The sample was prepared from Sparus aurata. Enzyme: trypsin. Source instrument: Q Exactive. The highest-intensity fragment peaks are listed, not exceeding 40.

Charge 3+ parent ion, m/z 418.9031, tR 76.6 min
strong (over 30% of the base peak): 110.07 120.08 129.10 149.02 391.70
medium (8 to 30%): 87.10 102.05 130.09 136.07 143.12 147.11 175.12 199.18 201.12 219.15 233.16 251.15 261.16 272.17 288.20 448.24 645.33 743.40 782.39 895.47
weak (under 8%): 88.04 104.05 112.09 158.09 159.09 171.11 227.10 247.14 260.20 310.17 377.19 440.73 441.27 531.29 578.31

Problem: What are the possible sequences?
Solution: VFILHNNELR - very high

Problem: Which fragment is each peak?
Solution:
175.12 → y(1) +R
288.20 → y(2) +L
531.29 → y(4) +NE
645.33 → y(5) +N
782.39 → y(6) +H
391.70 → y(6)^2
895.47 → y(7) +L
448.24 → y(7)^2
578.31 → y(9)^2 +FI
247.14 → b(2) +VF
158.09 → y(1)-17
219.15 → a(2)
233.16 → internal-FI-28
251.15 → internal-LH
261.16 → internal-FI
102.05 → imm. E
110.07 → imm. H
112.09 → imm. R-17
120.08 → imm. F

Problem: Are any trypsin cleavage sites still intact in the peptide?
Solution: It has none.

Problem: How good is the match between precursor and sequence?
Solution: The deviation from the calculated m/z of 418.9033 is -0.5 ppm.